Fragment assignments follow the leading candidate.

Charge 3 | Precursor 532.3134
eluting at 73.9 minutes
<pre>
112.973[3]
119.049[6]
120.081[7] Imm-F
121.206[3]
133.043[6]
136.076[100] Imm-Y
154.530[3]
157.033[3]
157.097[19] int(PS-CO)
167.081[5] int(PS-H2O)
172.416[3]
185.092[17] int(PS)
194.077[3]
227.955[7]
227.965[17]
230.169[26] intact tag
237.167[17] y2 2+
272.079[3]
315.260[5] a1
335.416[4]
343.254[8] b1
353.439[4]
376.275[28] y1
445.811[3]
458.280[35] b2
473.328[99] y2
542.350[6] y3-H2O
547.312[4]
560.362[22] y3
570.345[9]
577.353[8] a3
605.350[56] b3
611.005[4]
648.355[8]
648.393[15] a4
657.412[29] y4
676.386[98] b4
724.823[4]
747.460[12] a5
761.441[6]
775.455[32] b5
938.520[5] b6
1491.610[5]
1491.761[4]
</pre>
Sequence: [TMT6plex]-LDFAVYPSPK[TMT6plex] (very strong)
Molecular formula: C71[13C]8H121N13[15N]2O19
Calculated monoisotopic mass: 1593.9172 Da
Share of listed intensity explained: 85%
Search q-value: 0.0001
Source protein: Tubulin alpha-4 chain (alphaTub67C, P06606)
Position in protein: 178-187
Species: Drosophila melanogaster
Observed mass: 1593.918 Da
Stretches of unproven order: none

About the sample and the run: Sample: Drosophila melanogaster. Experimental condition: material: embryos; time: 18-24 h after egg laying; extract: anti-HA immunoprecipitation; mixed conditions: BRWD3-HA IP and Oregon-R control IP, 3 replicates each. Digestion: trypsin. For these measurements the instrument was Orbitrap Fusion and fragmentation was done by HCD.